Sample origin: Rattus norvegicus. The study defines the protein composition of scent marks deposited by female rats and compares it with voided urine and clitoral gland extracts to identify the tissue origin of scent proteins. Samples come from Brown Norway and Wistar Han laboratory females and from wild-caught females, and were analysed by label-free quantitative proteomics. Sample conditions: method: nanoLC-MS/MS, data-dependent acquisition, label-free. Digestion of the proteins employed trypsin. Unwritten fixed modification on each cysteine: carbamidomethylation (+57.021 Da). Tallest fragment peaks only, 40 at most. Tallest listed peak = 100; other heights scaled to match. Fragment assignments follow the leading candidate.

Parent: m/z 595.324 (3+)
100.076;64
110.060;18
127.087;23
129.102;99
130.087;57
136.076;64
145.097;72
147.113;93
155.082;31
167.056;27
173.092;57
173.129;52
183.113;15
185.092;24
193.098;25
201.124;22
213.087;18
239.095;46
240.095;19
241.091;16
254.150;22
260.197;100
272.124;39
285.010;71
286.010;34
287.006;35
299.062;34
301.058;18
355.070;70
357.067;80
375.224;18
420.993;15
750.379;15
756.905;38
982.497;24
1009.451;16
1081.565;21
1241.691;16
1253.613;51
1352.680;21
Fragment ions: 147.113 y1 +K, 260.197 y2 +L, 375.224 y3 +D, 1241.691 y11, 756.905 y14^2 +GDV, 173.092 b2 +AT, 129.102 y1-H2O, 130.087 y1-NH3, 155.082 b2-H2O, 254.150 b3-H2O, 145.097 a2, 272.124 internal VGD
Top hit: ATVGDVNTDRPGLLDLK [0.90]
Modified residues: none
Molecular formula: C76H130N22O27
Share of listed intensity explained: 41%
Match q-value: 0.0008
Precursor neutral mass: 1782.950 Da
Residues the ladder does not order: A1-T2, G4-V6, N7-L14